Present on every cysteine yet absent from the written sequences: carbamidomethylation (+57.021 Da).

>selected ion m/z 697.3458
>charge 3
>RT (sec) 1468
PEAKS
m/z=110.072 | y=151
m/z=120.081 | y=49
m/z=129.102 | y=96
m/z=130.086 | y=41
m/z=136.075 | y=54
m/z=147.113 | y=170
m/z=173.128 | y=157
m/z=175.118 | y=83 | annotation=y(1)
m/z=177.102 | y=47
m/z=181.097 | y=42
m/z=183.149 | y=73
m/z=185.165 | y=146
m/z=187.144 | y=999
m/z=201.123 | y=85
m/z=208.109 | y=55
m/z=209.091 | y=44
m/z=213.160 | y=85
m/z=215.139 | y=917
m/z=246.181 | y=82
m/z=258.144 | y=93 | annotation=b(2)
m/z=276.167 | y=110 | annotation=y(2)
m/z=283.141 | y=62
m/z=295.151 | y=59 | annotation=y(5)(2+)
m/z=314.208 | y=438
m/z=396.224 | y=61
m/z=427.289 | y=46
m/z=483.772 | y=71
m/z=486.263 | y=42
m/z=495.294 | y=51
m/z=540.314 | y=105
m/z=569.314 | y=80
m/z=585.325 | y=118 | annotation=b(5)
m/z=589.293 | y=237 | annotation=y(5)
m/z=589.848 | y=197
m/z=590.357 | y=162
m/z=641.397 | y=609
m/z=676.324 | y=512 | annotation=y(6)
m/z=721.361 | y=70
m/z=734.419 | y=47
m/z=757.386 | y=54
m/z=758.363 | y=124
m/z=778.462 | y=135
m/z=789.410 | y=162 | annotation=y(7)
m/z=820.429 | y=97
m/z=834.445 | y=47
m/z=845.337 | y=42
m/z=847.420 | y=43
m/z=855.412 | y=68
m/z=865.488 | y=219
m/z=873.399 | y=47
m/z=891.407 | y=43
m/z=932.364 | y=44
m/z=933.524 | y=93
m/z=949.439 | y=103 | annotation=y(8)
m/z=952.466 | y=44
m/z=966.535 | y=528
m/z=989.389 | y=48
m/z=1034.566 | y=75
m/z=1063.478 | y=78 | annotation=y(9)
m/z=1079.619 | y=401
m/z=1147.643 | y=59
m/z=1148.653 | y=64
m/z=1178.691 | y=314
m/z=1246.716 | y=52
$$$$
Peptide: KEDIVLNSQNCISPSETR (99%)
Chemical formula: C85H144N26O33S; Error: +2.2 ppm; Matched intensity: 16%; Source protein: Uridylate-specific endoribonuclease (ENDOU, A6QLQ8); Location: 160-177; Order not fixed by the main ion series: K1-E2, D3-V5, L6-Q9, P14-E16

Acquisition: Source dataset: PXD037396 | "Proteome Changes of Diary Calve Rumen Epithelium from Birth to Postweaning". Taxonomy: Bos taurus. Protease used: trypsin. The instrument was Q Exactive HF, and the fragmentation method was HCD.